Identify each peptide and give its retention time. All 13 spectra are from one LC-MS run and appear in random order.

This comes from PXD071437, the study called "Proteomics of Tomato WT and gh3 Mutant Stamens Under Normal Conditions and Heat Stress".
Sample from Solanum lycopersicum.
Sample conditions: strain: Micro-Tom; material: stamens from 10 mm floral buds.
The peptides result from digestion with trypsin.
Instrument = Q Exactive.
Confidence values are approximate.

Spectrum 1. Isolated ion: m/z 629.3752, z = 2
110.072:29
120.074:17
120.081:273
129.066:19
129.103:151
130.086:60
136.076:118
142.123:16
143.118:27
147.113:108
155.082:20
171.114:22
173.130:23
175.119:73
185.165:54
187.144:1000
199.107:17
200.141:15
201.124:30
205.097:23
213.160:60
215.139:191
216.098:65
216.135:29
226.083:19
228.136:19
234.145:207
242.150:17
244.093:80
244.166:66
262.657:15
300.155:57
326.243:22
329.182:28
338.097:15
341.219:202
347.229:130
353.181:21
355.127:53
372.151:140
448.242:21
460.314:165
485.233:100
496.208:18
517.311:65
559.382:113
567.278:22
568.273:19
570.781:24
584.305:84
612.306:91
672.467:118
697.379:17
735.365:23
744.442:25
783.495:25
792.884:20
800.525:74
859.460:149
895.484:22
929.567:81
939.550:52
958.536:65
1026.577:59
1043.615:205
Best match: TLNEQIVLLSK
Confidence: 99%
Marked peaks: 129.103 y1-H2O | 130.086 y1-NH3 | 147.113 y1 | 173.130 internal LS-CO | 185.165 internal IV-CO | 187.144 a2 | 200.141 internal LN-CO | 201.124 internal LS | 213.160 internal IV | 215.139 b2 | 216.098 internal NE-CO | 216.135 y2-H2O | 226.083 internal NE-H2O | 228.136 internal LN | 234.145 y2 | 242.150 internal QI | 244.093 internal NE | 326.243 internal IVL | 329.182 b3 | 341.219 internal QIV | 347.229 y3 | 372.151 internal NEQ | 460.314 y4 | 485.233 internal LNEQ | 559.382 y5 | 568.273 b5-H2O | 672.467 y6 | 783.495 y7-NH3 | 800.525 y7 | 929.567 y8 | 1026.577 y9-NH3 | 1043.615 y9
Recorded at 68.2 min

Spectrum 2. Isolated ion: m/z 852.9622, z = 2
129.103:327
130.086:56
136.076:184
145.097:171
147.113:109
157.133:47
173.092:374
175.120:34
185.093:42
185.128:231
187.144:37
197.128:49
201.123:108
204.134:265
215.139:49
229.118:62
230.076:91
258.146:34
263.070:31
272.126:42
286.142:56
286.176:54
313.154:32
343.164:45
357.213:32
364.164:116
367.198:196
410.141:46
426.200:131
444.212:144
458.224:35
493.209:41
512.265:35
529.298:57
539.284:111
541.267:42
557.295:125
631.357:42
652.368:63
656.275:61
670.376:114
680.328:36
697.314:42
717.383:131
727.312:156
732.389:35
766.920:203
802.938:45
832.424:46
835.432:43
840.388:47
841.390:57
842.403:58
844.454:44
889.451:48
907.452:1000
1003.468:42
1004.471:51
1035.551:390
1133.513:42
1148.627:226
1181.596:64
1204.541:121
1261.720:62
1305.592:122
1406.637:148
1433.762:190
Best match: TAVGDLLKPLNSEYGK
Confidence: 99%
Marked peaks: 129.103 y1-H2O | 130.086 y1-NH3 | 136.076 imm(Y) | 145.097 a2 | 147.113 y1 | 173.092 b2 | 201.123 internal DL-CO | 204.134 y2 | 229.118 internal DL | 272.126 internal VGD | 286.142 internal GDL | 367.198 y3 | 426.200 b5-H2O | 444.212 b5 | 529.298 a6 | 539.284 b6-H2O | 557.295 b6 | 631.357 y11(2+) | 652.368 b7-H2O | 670.376 b7 | 697.314 y6 | 717.383 y13(2+) | 766.920 y14(2+) | 844.454 parent-NH3(2+) | 889.451 y8-H2O | 907.452 y8 | 1035.551 y9 | 1148.627 y10 | 1261.720 y11 | 1433.762 y13
Recorded at 72.0 min

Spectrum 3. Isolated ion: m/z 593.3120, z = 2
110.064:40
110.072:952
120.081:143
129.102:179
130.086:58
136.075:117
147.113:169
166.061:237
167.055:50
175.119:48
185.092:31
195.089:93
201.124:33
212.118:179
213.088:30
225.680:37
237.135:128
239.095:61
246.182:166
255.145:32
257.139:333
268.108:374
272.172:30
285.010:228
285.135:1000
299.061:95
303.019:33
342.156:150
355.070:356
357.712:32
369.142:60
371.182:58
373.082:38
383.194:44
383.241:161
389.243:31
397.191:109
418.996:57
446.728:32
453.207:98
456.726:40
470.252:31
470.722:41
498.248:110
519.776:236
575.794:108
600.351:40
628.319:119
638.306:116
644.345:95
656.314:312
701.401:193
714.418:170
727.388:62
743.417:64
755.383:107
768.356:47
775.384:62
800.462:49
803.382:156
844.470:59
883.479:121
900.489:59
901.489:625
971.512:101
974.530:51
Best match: FHGTVGGFHVK
Confidence: 99%
Marked peaks: 110.072 imm(H) | 120.081 imm(F) | 129.102 y1-H2O | 130.086 y1-NH3 | 147.113 y1 | 195.089 internal HG | 201.124 internal TV | 237.135 internal HV | 246.182 y2 | 257.139 a2 | 285.135 b2 | 342.156 b3 | 383.241 y3 | 470.722 b9(2+) | 519.776 y10(2+) | 628.319 a7 | 638.306 b7-H2O | 644.345 y6 | 656.314 b7 | 743.417 y7 | 775.384 a8 | 803.382 b8 | 844.470 y8 | 883.479 y9-H2O | 901.489 y9
Recorded at 40.1 min

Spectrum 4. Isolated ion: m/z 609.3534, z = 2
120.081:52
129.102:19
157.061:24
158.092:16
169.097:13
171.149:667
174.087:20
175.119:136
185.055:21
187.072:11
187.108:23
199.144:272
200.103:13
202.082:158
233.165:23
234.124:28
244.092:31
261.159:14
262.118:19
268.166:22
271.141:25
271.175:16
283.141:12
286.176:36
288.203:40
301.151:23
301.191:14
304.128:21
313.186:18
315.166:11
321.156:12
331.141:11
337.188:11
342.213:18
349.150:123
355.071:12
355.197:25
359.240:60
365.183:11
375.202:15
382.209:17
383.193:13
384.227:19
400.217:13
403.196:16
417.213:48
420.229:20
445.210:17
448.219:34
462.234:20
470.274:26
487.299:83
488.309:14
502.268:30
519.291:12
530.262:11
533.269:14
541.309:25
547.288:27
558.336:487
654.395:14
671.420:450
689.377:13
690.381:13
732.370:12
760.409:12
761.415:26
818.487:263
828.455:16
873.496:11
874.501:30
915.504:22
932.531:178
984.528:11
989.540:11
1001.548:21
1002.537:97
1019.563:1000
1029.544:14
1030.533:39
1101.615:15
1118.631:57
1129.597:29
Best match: VVSNFIAQAIR
Confidence: 99%
Marked peaks: 120.081 imm(F) | 158.092 y1-NH3 | 169.097 internal VS-H2O | 171.149 a2 | 174.087 internal SN-CO | 175.119 y1 | 187.108 internal VS | 199.144 b2 | 200.103 internal AQ | 202.082 internal SN | 233.165 internal FI-CO | 234.124 internal NF-CO | 261.159 internal FI | 262.118 internal NF | 268.166 b3-H2O | 271.141 internal AQA | 271.175 y2-NH3 | 283.141 internal VSN-H2O | 286.176 b3 | 288.203 y2 | 301.151 internal VSN | 313.186 internal IAQ | 331.141 internal SNF-H2O | 342.213 y3-NH3 | 349.150 internal SNF | 359.240 y3 | 375.202 internal NFI | 382.209 b4-H2O | 383.193 b4-NH3 | 384.227 internal IAQA | 400.217 b4 | 448.219 internal VSNF | 462.234 internal SNFI | 470.274 y4-NH3 | 487.299 y4 | 519.291 a5 | 530.262 b5-NH3 | 541.309 y5-NH3 | 547.288 b5 | 558.336 y5 | 654.395 y6-NH3 | 671.420 y6 | 818.487 y7 | 915.504 y8-NH3 | 932.531 y8 | 1001.548 y9-H2O | 1002.537 y9-NH3 | 1019.563 y9 | 1101.615 y10-NH3 | 1118.631 y10
Recorded at 72.5 min

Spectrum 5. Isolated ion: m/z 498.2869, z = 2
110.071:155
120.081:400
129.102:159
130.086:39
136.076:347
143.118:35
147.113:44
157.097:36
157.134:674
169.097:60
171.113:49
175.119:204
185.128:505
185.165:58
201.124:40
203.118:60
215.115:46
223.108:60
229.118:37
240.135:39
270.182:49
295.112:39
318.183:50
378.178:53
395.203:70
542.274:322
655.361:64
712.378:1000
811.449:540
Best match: ALVGLFYGR
Confidence: 99%
Marked peaks: 120.081 imm(F) | 129.102 internal VG-CO | 136.076 imm(Y) | 143.118 internal GL-CO | 157.097 internal VG | 157.134 a2 | 171.113 internal GL | 175.119 y1 | 185.128 b2 | 215.115 y2-NH3 | 270.182 internal LVG | 318.183 internal GLF | 378.178 y3-NH3 | 395.203 y3 | 542.274 y4 | 655.361 y5 | 712.378 y6 | 811.449 y7
Recorded at 75.7 min

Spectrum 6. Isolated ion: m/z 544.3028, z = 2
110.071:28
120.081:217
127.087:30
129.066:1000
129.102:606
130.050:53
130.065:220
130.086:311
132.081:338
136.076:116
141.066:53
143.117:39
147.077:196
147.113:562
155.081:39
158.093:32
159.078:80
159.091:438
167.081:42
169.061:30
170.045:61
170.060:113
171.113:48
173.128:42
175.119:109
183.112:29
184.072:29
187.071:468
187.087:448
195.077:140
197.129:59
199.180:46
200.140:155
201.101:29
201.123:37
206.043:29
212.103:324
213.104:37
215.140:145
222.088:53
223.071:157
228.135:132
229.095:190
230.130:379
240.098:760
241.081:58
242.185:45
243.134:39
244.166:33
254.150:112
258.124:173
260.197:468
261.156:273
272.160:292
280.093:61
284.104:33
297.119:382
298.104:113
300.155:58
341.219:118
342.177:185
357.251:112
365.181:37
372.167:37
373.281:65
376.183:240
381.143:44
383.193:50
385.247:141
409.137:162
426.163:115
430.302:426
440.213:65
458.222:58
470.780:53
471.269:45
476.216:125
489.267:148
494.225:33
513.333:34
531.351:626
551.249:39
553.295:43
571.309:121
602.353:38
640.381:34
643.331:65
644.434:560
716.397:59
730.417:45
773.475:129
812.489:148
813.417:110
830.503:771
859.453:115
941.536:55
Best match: EQGELTGLLK
Confidence: 99%
Marked peaks: 129.102 y1-H2O | 130.086 y1-NH3 | 147.113 y1 | 240.098 b2-H2O | 241.081 b2-NH3 | 242.185 y2-H2O | 254.150 internal LTG-H2O | 260.197 y2 | 272.160 internal LTG | 297.119 b3-H2O | 298.104 b3-NH3 | 300.155 internal GEL | 373.281 y3 | 385.247 internal LTGL | 426.163 b4-H2O | 430.302 y4 | 470.780 y9-H2O(2+) | 471.269 y9-NH3(2+) | 531.351 y5 | 644.434 y6 | 773.475 y7 | 812.489 y8-H2O | 830.503 y8 | 941.536 y9-NH3
Recorded at 61.3 min

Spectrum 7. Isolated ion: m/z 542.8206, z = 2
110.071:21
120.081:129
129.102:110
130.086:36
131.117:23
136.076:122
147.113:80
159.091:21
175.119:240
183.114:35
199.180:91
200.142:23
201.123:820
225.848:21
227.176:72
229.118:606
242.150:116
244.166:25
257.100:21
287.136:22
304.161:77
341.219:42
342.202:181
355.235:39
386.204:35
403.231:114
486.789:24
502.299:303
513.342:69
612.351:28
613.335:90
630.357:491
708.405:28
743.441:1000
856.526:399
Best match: DLILQVVER
Confidence: 99%
Marked peaks: 175.119 y1 | 199.180 internal LI-CO | 201.123 a2 | 227.176 internal LI | 229.118 b2 | 242.150 internal LQ | 287.136 y2-NH3 | 304.161 y2 | 341.219 internal LQV | 342.202 b3 | 355.235 internal ILQ | 386.204 y3-NH3 | 403.231 y3 | 502.299 y4 | 612.351 y5-H2O | 613.335 y5-NH3 | 630.357 y5 | 743.441 y6 | 856.526 y7
Recorded at 75.9 min

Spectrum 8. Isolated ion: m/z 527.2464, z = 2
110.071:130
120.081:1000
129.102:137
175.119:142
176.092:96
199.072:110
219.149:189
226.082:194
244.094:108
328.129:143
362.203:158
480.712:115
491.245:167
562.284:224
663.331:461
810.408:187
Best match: ENFTAENTK
Confidence: 99%
Marked peaks: 120.081 imm(F) | 129.102 y1-H2O | 226.082 b2-H2O | 244.094 b2 | 362.203 y3 | 491.245 y4 | 562.284 y5 | 663.331 y6 | 810.408 y7
Recorded at 26.2 min

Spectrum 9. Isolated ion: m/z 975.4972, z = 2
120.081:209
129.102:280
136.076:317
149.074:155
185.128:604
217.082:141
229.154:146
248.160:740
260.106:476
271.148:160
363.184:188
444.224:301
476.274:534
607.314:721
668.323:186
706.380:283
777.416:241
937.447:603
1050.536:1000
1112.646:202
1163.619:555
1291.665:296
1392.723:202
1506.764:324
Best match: IAMQNTQILC[+57.0215]AVMLDTK
Confidence: 99%
Marked peaks: 129.102 y1-H2O | 185.128 b2 | 217.082 internal DT | 248.160 y2 | 260.106 internal MQ | 363.184 y3 | 444.224 b4 | 476.274 y4 | 607.314 y5 | 706.380 y6 | 777.416 y7 | 937.447 y8 | 1050.536 y9 | 1163.619 y10 | 1291.665 y11 | 1392.723 y12 | 1506.764 y13
Recorded at 90.2 min

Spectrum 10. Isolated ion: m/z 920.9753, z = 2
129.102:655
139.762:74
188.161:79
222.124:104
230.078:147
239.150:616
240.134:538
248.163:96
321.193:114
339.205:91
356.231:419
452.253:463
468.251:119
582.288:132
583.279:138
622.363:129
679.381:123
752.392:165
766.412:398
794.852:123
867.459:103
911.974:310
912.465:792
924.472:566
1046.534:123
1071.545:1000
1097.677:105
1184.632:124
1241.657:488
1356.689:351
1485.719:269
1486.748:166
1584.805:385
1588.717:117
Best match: QKVEDGIFGTSGGIGFTK
Confidence: 99%
Marked peaks: 129.102 y1-H2O | 239.150 b2-H2O | 240.134 b2-NH3 | 248.163 y2 | 339.205 b3-NH3 | 356.231 b3 | 452.253 y4 | 468.251 b4-NH3 | 582.288 b5-H2O | 583.279 b5-NH3 | 622.363 y6 | 679.381 y7 | 752.392 b7-H2O | 766.412 y8 | 867.459 y9 | 911.974 parent-H2O(2+) | 912.465 parent-NH3(2+) | 924.472 y10 | 1071.545 y11 | 1184.632 y12 | 1241.657 y13 | 1356.689 y14 | 1485.719 y15 | 1584.805 y16
Recorded at 68.8 min

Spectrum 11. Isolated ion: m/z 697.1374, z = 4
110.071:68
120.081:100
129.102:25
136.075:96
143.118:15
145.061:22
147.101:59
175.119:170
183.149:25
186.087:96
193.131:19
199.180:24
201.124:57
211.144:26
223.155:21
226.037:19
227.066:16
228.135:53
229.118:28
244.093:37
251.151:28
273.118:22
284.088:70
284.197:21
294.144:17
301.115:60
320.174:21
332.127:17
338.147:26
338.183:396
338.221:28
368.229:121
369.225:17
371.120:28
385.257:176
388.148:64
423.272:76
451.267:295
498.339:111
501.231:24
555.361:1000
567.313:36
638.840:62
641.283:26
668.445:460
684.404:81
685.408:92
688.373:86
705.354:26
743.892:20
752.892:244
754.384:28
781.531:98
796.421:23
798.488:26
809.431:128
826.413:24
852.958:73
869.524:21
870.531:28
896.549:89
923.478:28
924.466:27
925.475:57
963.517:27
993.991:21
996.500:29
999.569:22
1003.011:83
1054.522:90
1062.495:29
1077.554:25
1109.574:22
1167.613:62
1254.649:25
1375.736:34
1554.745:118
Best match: LSHIPEKPTC[+57.0215]LVELSGQDLIGLPLR
Confidence: 99%
Marked peaks: 110.071 imm(H) | 145.061 internal SG | 175.119 y1 | 183.149 internal IP-CO | 186.087 internal GQ | 193.131 y3(2+) | 201.124 b2 | 211.144 internal IP | 223.155 internal HI-CO | 229.118 internal VE | 244.093 internal QD | 251.151 internal HI | 273.118 internal SGQ | 284.197 internal LIG | 301.115 internal GQD | 320.174 b3-H2O | 338.183 b3 | 368.229 y3-NH3 | 385.257 y3 | 388.148 internal SGQD | 423.272 a4 | 451.267 b4 | 498.339 y4 | 555.361 y5 | 638.840 b11(2+) | 668.445 y6 | 688.373 b12(2+) | 743.892 b13-H2O(2+) | 752.892 b13(2+) | 781.531 y7 | 809.431 b14(2+) | 852.958 b15(2+) | 896.549 y8 | 993.991 b18-H2O(2+) | 1003.011 b18(2+) | 1375.736 b12
Recorded at 90.3 min

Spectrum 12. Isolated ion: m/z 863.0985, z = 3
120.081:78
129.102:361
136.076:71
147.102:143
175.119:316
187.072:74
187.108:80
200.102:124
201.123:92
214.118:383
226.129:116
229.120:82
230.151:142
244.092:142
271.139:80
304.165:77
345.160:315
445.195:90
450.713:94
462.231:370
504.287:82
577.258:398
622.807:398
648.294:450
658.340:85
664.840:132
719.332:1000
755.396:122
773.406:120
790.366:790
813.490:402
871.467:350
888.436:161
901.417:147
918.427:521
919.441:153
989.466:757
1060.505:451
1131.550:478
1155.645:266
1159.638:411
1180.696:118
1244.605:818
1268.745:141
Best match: TKVETDVDLQDVLAAAQAAADSAER
Confidence: 90%
Close rivals: TKVETDVDLQDLVAAAQAAADSAER, probability 5%
Marked peaks, taking the likeliest candidate: 175.119 y1 | 187.072 internal AD | 200.102 internal AQ | 201.123 internal VE-CO | 214.118 internal AAA | 229.120 internal VE | 230.151 b2 | 244.092 internal QD | 271.139 internal AAQ | 304.165 y2 | 445.195 internal VETD | 450.713 y9-H2O(2+) | 462.231 y4 | 577.258 y5 | 622.807 b11(2+) | 648.294 y6 | 719.332 y7 | 755.396 b7-H2O | 773.406 b7 | 790.366 y8 | 888.436 b8 | 901.417 y9-NH3 | 918.427 y9 | 989.466 y10 | 1060.505 y11 | 1131.550 y12 | 1244.605 b11
Recorded at 98.7 min

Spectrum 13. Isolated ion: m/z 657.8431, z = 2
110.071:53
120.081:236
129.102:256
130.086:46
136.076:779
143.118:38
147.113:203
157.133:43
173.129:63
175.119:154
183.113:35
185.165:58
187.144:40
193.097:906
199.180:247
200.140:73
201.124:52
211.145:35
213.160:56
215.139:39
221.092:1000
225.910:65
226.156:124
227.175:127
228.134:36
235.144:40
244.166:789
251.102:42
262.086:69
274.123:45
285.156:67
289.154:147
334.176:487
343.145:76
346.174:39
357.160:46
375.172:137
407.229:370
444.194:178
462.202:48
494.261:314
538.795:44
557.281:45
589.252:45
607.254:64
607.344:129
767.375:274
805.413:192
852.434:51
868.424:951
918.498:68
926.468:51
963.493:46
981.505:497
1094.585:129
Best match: GYLLTC[+57.0215]ISYPK
Confidence: 99%
Marked peaks: 129.102 y1-H2O | 130.086 y1-NH3 | 136.076 imm(Y) | 147.113 y1 | 173.129 internal IS-CO | 183.113 internal IS-H2O | 187.144 internal LT-CO | 193.097 a2 | 199.180 internal LL-CO | 201.124 internal IS | 215.139 internal LT | 221.092 b2 | 226.156 y2-H2O | 227.175 internal LL | 244.166 y2 | 251.102 internal SY | 262.086 internal TC[+57.0215] | 274.123 internal C[+57.0215]I | 334.176 b3 | 357.160 internal LTC[+57.0215]-H2O | 375.172 internal LTC[+57.0215] | 407.229 y3 | 462.202 internal TC[+57.0215]IS | 494.261 y4 | 538.795 y9-H2O(2+) | 607.344 y5 | 767.375 y6 | 868.424 y7 | 963.493 y8-H2O | 981.505 y8 | 1094.585 y9
Recorded at 73.8 min